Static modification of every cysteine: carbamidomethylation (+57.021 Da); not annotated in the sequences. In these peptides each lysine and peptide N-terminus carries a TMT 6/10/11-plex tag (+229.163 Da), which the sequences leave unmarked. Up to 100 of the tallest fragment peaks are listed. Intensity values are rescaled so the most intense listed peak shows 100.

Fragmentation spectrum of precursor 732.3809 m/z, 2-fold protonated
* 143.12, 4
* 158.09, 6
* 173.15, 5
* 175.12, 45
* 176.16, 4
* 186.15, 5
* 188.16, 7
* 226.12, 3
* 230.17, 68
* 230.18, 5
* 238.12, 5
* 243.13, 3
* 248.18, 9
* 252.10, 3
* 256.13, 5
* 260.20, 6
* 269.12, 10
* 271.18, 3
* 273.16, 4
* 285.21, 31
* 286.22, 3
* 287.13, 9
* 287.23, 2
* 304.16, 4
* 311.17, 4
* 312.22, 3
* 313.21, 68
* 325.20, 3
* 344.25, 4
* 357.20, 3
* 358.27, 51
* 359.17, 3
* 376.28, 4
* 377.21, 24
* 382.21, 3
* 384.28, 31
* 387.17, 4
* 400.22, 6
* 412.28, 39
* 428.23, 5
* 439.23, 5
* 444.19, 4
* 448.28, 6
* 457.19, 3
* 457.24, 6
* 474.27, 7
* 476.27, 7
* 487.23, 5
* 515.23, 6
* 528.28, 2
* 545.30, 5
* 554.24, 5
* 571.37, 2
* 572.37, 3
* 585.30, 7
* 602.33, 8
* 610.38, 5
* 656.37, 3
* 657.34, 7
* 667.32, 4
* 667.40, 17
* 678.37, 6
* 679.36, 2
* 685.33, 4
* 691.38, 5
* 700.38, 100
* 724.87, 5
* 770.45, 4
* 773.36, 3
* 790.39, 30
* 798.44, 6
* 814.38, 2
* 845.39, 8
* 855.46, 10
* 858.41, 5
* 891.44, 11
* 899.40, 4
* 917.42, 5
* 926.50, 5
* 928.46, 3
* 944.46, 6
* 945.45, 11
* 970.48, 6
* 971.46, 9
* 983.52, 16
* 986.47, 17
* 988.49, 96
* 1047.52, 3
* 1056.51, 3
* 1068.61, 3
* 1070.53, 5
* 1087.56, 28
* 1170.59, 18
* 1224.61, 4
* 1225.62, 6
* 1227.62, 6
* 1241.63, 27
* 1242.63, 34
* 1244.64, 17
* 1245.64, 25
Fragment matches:
175.12: y1 +R
304.16: y2 +E
474.27: y4 +GL
545.30: y5 +A
602.33: y6 +G
790.39: y8 +GM
891.44: y9 +T
988.49: y10 +P
1087.56: y11 +V
377.21: b1 +M(ox)
476.27: b2 +V
1047.52: b9
158.09: y1-17
287.13: y2-17
400.22: y3-17
457.24: y4-17
528.28: y5-17
585.30: y6-17
773.36: y8-17
970.48: y10-18
971.46: y10-17
1070.53: y11-17
412.28: b2-64
610.38: b4-64
656.37: b4-18
667.40: b5-64
798.44: b6-64
855.46: b7-64
926.50: b8-64
983.52: b9-64
448.28: a2
700.38: p-64^2
238.12: int(PTG-18)
256.13: int(PTG)
387.17: int(PTGM)
444.19: int(PTGMG)
515.23: int(PTGMGA)
230.17: whole tag
First choice: M(ox)VPTGMGAGLER
Assignment confidence: very high, 99%
Alternatives: n/a
Modified residues: oxidation on M1; Formula: C58[13C]4H107N16[15N]O19S2; Precursor mass error: -0.2 ppm; Intensity explained: 53%; Bond coverage: 10 of 11; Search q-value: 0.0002; From protein: Heterogeneous nuclear ribonucleoprotein M (Hnrnpm, Q62826)

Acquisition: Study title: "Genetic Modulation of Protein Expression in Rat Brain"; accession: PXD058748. The biological source of the sample is Rattus norvegicus. Conditions of this sample: material: whole brain. Protease for the digest: trypsin. Acquisition: HCD on Orbitrap Fusion.